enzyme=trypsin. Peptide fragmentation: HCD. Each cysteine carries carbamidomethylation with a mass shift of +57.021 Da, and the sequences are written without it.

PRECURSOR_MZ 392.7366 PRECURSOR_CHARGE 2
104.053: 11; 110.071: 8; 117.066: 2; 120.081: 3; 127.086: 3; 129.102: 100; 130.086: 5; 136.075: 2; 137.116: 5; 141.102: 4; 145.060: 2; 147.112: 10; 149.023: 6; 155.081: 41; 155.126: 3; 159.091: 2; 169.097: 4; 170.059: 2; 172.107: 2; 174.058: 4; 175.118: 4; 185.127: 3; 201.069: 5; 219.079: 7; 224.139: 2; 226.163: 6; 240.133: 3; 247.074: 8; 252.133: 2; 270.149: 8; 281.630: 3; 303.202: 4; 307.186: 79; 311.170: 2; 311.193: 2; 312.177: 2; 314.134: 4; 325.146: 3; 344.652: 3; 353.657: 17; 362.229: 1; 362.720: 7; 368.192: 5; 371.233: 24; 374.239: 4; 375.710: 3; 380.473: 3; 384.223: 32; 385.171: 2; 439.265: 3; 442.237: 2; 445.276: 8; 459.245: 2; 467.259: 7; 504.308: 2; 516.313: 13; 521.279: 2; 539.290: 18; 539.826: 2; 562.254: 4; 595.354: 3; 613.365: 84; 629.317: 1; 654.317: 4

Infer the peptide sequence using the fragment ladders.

The precursor appears at m/z 392.7366 with charge 2+; its neutral mass is 783.459 Da.

y series read C-terminus first; origin at water plus a proton (19.018):
y1 147.112: +128.094 = K
y ion 303.202: +156.090 = a gap that may be R, or G + V (this step gives no order)
y ion 374.239: +71.037 = A
y ion 445.276: +71.037 = A
y ion 516.313: +71.037 = A
y ion 613.365: +97.052 = P
The gap from the last y ion to the whole peptide (MH+) is 171.10, which corresponds to K with the terminal +43.01

Start at 1.007 (a proton) and follow the b series from the N-terminus:
b1 172.107: +171.100 = K with the terminal +43.01
b ion 539.290: +367.183 = a stretch of undetermined residues
Delta (MH+ - H2O - last b): 227.17 = a gap that may be K + V (this step gives no order)

Between the cleavages of b 539.290 and y 303.202, by the precursor mass: 57.02 = G
Between the cleavages of b 539.290 and y 147.112, by the precursor mass: 99.07 = V

The spectrum is assigned to [+43.0058]-KPAAAGVK, calculated mass 783.460 Da.

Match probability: 0.99
Matched peaks: 129.102 -> y1-H2O; 130.086 -> y1-NH3; 141.102 -> internal-PA-CO; 147.112 -> y1; 169.097 -> internal-PA; 172.107 -> b1; 240.133 -> internal-PAA; 252.133 -> b2-NH3; 270.149 -> b6^2; 303.202 -> y3; 307.186 -> y7^2; 311.170 -> b7-NH3^2; 368.192 -> internal-PAAAG; 374.239 -> y4; 384.223 -> p-NH3^2; 445.276 -> y5; 467.259 -> internal-PAAAGV; 516.313 -> y6; 521.279 -> b6-H2O; 539.290 -> b6; 613.365 -> y7